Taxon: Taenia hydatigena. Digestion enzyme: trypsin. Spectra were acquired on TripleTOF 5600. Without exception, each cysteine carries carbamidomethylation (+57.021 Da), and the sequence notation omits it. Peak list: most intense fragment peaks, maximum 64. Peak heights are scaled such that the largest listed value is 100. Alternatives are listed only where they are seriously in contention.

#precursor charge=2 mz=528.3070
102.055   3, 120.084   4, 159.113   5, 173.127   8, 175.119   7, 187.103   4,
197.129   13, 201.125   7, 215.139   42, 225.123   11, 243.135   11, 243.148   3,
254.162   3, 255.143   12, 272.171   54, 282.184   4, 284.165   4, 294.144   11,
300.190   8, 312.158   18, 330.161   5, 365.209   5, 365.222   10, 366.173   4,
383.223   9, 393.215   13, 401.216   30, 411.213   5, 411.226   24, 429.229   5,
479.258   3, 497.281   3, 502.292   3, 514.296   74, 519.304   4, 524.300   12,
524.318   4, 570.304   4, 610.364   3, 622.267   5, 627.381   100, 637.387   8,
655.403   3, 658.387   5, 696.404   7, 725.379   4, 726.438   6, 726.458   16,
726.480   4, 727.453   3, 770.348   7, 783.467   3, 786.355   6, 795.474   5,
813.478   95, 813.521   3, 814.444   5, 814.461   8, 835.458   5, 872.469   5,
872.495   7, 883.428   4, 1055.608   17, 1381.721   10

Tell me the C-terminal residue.
Arginine (R)

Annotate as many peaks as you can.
{"175.119": "y1", "272.171": "y2", "401.216": "y3", "514.296": "y4", "627.381": "y5", "726.458": "y6", "813.478": "y7", "243.135": "b2", "330.161": "b3", "429.229": "b4", "655.403": "b6", "254.162": "y2-H2O", "255.143": "y2-NH3", "497.281": "y4-NH3", "610.364": "y5-NH3", "795.474": "y7-H2O", "225.123": "b2-H2O", "312.158": "b3-H2O", "411.226": "b4-H2O", "524.300": "b5-H2O", "637.387": "b6-H2O", "102.055": "a1", "215.139": "a2", "519.304": "precursor-H2O^2", "1055.608": "precursor", "173.127": "int(IS-CO)", "201.125": "int(IS)", "282.184": "int(ISV-H2O)", "300.190": "int(ISV)"}

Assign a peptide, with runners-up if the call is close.
1) EISVLIEPR, probability 99%

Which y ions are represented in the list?
y1, y2, y3, y4, y5, y6 and y7.

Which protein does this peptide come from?
DUF4139 domain-containing protein (TcWFU_005799, A0ABR4Q9F2, Taenia crassiceps), residues 803 to 811; it is shared, with other genes numbering 1.